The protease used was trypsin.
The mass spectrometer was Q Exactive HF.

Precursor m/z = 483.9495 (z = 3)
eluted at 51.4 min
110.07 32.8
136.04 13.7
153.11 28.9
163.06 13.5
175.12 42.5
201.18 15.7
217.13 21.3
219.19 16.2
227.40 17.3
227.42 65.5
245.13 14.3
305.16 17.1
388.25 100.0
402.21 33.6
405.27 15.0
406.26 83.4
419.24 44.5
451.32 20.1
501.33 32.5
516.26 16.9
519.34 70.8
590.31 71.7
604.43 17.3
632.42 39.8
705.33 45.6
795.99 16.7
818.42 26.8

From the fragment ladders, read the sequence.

Precursor neutral mass is 1448.827 Da (m/z 483.9495, charge state 3+).

Stepping through the y ions from the C-terminus, beginning from water plus a proton (19.018):
y1 175.12: +156.10 = R
y3 419.24: +244.12 = possibly F + P, or L/I + M (order not shown)
y5 590.31: +171.07 = possibly G + N (order not shown)
y6 705.33: +115.02 = D
y7 818.42: +113.09 = L/I
Between the last y ion and the whole peptide (MH+): 631.41 = an unresolved gap

b series, read from the N-terminus, beginning at a proton (1.007):
b1 406.26: +405.25 = T with the terminal +304.21
b2 519.34: +113.08 = L/I
b3 632.42: +113.08 = L/I

What the steps support is [+304.2054]-TLLLD<171.07><244.12>R; they leave the rest open. L is written for L/I.

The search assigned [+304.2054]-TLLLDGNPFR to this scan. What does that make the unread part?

171.07 = GN (calculated 171.064)
244.12 = PF (calculated 244.121)
Peptide mass: 1448.829 Da (calculated).

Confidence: 0.99
Annotation: {"y1+": 175.12, "y3+": 419.24, "y5+": 590.31, "y6+": 705.33, "y7+": 818.42, "b1+": 406.26, "b2+": 519.34, "b3+": 632.42, "y2-NH3+": 305.16, "y3-NH3+": 402.21, "y4-NH3+": 516.26, "b2-H2O+": 501.33, "a3+": 604.43, "int(PF-CO)": 217.13, "int(PF)": 245.13}